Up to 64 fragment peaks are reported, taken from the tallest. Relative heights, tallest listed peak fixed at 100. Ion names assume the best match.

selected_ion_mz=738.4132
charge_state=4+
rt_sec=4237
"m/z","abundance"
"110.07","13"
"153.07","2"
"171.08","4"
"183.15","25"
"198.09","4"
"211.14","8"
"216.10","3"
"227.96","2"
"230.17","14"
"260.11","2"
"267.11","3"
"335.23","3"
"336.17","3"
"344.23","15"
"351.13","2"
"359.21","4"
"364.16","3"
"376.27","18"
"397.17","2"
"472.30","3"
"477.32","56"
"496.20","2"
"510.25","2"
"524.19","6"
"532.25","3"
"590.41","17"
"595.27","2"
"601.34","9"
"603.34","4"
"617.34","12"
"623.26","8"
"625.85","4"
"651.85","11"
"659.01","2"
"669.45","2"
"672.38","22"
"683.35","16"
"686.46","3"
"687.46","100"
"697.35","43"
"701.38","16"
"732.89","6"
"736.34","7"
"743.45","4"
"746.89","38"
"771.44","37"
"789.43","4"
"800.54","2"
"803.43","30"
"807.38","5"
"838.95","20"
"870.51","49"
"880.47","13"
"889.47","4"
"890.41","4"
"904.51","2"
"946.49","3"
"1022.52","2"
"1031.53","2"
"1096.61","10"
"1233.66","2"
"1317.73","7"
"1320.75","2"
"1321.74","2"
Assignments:
- 110.07: imm(H)
- 183.15: int IP-CO
- 198.09: int TN-H2O
- 211.14: int IP
- 216.10: int TN
- 230.17: tag ion
- 260.11: int C[Carbamidomethyl]V
- 267.11: int EH
- 335.23: y4-H2O++
- 344.23: y4++
- 359.21: b1+
- 364.16: int PEH
- 376.27: y1+
- 397.17: int HC[Carbamidomethyl]V
- 472.30: b2+
- 477.32: y2+
- 510.25: int HC[Carbamidomethyl]VI
- 524.19: int PEHC[Carbamidomethyl]
- 590.41: y3+
- 601.34: b3+
- 617.34: b9++
- 623.26: int PEHC[Carbamidomethyl]V
- 669.45: y4-H2O+
- 672.38: b4+
- 687.46: y4+
- 697.35: b10++
- 736.34: int PEHC[Carbamidomethyl]VI
- 743.45: a5+
- 746.89: b11++
- 771.44: b5+
- 800.54: y5+
- 803.43: b12++
- 838.95: b13++
- 870.51: b6+
- 880.47: b14-H2O++
- 889.47: b14++
- 946.49: b15++
- 1031.53: b17-H2O++
- 1096.61: b8+
- 1233.66: b9+
Interpretation: [TMT6plex]-ELEAVVPEHC[Carbamidomethyl]VIATNTSAIPITK[TMT6plex]
Probability correct: 99%
Calculated monoisotopic mass: 2949.6251 Da | Error: -0.5 ppm | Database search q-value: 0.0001 | Protein match: Trifunctional enzyme subunit alpha, mitochondrial (Mtpalpha, Q9V397) | Position in protein: 473-495 | Species: Drosophila melanogaster | Neutral mass: 2949.624 Da | Stretches of unproven order: P7-E8, T16-A18

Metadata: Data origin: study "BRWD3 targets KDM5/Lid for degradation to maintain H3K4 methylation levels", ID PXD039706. organism=Drosophila melanogaster. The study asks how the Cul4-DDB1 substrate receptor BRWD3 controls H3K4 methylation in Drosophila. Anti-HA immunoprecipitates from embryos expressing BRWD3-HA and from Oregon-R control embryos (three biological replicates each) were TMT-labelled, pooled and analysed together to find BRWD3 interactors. Proteins were subjected to digestion with trypsin. Data were collected with HCD fragmentation on Orbitrap Fusion.